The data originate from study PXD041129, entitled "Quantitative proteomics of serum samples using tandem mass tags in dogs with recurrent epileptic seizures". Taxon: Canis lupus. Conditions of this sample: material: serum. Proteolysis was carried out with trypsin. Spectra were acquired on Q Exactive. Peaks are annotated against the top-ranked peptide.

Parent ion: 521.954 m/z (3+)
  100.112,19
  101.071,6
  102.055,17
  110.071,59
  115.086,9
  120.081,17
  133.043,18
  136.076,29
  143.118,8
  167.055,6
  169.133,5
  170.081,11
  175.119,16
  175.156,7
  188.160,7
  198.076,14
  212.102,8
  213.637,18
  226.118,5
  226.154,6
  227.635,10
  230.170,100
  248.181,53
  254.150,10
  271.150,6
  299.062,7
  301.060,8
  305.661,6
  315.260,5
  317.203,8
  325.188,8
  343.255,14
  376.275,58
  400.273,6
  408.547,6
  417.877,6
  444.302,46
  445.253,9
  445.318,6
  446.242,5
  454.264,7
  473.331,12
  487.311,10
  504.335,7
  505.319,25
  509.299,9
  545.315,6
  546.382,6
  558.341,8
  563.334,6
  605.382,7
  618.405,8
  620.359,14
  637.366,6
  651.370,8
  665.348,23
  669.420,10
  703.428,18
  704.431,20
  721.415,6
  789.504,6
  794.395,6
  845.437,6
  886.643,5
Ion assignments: 376.28 y1 +K(tmt), 505.32 y2 +E, 665.35 y3 +C(cam), 794.40 y4 +E, 343.26 b1 +(tmt)-L, 444.30 b2 +T, 669.42 b4 +PQ, 487.31 y2-H2O, 315.26 a1, 101.07 immonium Q, 102.06 immonium E, 133.04 immonium C(cam), 230.17 tag ion
Suggested sequence: (tmt)-LTPQTEC(cam)EK(tmt)
Est. probability: 0.99
Modifications: a TMT 6/10/11-plex tag on the N-terminus, carbamidomethylation on C7 and a TMT 6/10/11-plex tag on K9
Chemical formula: C61[13C]8H116N14[15N]2O22S
Monoisotopic mass: 1562.8380 Da
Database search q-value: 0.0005
Protein: Complement component 4 binding protein beta (C4BPB, A0A8I3MGP5)
Protein's organism: Canis lupus
Measured neutral mass: 1562.840 Da
Stretches of unproven order: P3-Q4